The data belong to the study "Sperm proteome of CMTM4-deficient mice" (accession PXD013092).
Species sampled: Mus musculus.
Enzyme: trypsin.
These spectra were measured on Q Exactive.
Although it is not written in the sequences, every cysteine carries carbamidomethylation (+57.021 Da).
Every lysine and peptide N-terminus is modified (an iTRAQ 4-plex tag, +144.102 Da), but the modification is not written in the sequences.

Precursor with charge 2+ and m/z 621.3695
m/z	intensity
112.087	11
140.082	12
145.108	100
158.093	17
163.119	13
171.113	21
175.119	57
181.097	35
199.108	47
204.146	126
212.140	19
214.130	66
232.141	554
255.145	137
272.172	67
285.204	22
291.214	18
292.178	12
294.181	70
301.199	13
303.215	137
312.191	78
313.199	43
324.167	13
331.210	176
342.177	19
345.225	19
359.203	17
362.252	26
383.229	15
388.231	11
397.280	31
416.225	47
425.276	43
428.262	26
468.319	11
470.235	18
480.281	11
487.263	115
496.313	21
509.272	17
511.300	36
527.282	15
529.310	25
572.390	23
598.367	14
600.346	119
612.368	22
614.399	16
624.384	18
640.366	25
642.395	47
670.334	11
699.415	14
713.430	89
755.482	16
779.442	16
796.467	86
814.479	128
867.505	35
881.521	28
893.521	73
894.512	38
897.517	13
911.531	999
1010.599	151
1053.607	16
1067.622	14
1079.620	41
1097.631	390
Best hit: SVPTLIAGSPR (prob. 99%)
Modified residues: only the fixed ones
Formula: C52[13C]3H96N15[15N]O16
Calculated mass: 1240.7261 Da
Error: -1.3 ppm
Intensity explained: 80%
Bonds covered: 10 of 10
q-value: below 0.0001
Assigned peaks: y1 at 175.119, y2 at 272.172, y3 at 359.203, y4 at 416.225, y5 at 487.263, y6 at 600.346, y7 at 713.430, y8 at 814.479, y9 at 911.531, y10 at 1010.599, b1 at 232.141, b2 at 331.210, b3 at 428.262, b4 at 529.310, b5 at 642.395, b6 at 755.482, b10 at 1067.622, y1-17 at 158.093, y2-17 at 255.145, y3-17 at 342.177, y5-17 at 470.235, y8-18 at 796.467, y9-18 at 893.521, y9-17 at 894.512, b2-18 at 313.199, b4-18 at 511.300, b5-18 at 624.384, a1 at 204.146, a2 at 303.215, a5 at 614.399, p-18^2+ at 612.368, int PT-28 at 171.113, int PT-18 at 181.097, int PT at 199.108, int PTL-18 at 294.181, int PTL at 312.191, int PTLI at 425.276, int PTLIA at 496.313, imm. R-17 at 112.087, tag ion at 145.108